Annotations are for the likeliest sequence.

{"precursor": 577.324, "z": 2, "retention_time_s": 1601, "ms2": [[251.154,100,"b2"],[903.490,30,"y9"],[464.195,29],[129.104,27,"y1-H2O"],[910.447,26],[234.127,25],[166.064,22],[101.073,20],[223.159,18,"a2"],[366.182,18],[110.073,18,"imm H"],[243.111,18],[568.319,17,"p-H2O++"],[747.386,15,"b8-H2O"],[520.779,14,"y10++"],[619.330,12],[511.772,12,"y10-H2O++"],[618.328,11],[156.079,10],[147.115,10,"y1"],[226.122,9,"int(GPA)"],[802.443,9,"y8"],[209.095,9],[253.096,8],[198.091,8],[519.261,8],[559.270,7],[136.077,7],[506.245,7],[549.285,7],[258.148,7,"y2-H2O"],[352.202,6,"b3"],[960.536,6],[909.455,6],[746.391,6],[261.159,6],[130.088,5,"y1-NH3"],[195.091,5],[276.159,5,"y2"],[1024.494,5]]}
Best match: LHTTSGPAIEK (confidence 99%)
Modifications: none
Chemical formula: C50H84N14O17
Protein match: Holliday junction branch migration complex subunit RuvB (ruvB, A0A1D2KC19)
Species: Brochothrix thermosphacta

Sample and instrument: Experimental condition: material: bacterial cells; medium: meat simulation medium; time: exponential growth phase. The proteins were cleaved with trypsin. Fragmentation by HCD; spectra measured on Q Exactive HF-X.